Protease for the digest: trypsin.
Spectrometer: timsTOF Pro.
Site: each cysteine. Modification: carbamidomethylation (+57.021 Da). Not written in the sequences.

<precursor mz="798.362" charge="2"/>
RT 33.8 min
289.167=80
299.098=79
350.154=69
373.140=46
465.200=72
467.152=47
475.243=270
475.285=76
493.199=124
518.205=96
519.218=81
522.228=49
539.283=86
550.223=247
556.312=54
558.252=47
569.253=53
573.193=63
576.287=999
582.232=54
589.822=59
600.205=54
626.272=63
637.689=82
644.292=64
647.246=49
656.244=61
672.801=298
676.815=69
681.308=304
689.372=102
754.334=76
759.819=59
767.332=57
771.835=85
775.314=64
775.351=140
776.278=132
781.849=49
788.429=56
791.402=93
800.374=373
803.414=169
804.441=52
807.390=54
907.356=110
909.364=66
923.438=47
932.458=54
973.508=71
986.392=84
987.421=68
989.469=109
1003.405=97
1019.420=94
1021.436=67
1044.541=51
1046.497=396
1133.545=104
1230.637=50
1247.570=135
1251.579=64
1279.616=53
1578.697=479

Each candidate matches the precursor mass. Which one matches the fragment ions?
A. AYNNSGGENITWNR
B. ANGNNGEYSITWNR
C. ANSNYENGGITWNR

Answer: A (AYNNSGGENITWNR). The number of matched b and y ions is 13 for A, 5 for B and 8 for C.

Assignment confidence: 99%
Peak identities:
289.167	y2
475.243	y3
576.287	y4
689.372	y5
803.414	y6
932.458	y7
989.469	y8
1046.497	y9
1133.545	y10
1247.570	y11
681.308	y12^2+
550.223	b5
907.356	b9
672.801	y12-17^2+
754.334	y13-17^2+
647.246	b7-17
775.314	b8-18
776.278	b8-17
1003.405	b10-17
522.228	a5